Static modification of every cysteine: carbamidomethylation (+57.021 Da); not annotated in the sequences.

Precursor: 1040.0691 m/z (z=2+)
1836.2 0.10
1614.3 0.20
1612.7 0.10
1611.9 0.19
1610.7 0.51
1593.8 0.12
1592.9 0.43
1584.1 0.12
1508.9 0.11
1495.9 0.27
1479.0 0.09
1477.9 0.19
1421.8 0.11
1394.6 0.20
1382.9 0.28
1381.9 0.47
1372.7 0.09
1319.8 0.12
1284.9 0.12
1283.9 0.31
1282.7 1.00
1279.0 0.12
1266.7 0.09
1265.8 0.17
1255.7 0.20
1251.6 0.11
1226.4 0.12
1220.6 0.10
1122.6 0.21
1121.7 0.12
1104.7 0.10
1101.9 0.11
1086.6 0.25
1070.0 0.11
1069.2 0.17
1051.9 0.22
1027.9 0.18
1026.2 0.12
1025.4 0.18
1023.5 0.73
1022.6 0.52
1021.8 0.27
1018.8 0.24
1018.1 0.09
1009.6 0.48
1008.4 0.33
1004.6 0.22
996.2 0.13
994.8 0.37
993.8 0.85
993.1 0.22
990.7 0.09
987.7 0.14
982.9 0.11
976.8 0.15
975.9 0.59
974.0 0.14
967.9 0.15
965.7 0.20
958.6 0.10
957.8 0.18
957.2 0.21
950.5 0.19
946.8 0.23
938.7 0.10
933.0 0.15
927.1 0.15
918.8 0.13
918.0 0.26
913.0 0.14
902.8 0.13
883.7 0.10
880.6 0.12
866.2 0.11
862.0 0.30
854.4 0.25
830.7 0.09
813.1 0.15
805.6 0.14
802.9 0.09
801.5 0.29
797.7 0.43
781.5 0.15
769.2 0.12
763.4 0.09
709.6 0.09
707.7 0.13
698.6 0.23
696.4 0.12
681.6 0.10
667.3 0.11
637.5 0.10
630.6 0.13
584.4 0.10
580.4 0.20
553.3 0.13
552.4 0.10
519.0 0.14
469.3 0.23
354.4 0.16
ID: VKELNNVCEPVVTQPKPK
Certainty: confident, 99%
Formula: C91H155N25O28S | Calculated mass: 2078.1194 Da | Explained intensity: 33% | Bond coverage: 9 of 17 | Protein's organism: Mus musculus | Measured neutral mass: 2078.124 Da | Order not fixed by the main ion series: K2-E3, V7-C8, P10-Q14, P15-K16, P17-K18
Peak annotations: 354.4 (y3-H2O), 469.3 (y4), 580.4 (y5-NH3), 584.4 (b5), 681.6 (b6-NH3 or y6-NH3), 698.6 (y6 or b6), 797.7 (y7 or b7), 805.6 (y14++), 862.0 (y15++), 990.7 (y17++), 993.8 (y9), 994.8 (y9 isotope), 1086.6 (b9), 1122.6 (y10), 1265.8 (b11-NH3 or y11-NH3), 1282.7 (y11 or b11), 1381.9 (y12), 1382.9 (y12 isotope), 1477.9 (y13-H2O), 1479.0 (y13-H2O isotope), 1495.9 (y13), 1592.9 (b14-H2O or y14-NH3), 1836.2 (b16)

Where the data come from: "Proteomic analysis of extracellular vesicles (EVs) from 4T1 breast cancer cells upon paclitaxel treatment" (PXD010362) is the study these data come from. Origin (species): Mus musculus. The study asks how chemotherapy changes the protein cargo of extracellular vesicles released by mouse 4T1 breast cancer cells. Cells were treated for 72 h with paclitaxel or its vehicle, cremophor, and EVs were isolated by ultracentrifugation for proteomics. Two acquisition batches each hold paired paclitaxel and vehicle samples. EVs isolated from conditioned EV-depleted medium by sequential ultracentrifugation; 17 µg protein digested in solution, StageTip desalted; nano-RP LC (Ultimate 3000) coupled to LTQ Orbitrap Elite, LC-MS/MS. Experimental condition: strain: 4T1; material: extracellular vesicles; treatment: vehicle (cremophor); time: 72 h; medium: EV-depleted medium with 5% FBS. The mass spectrometer used for acquisition was LTQ Orbitrap Elite. Fragment masses are of low resolution, good to about 0.5 m/z.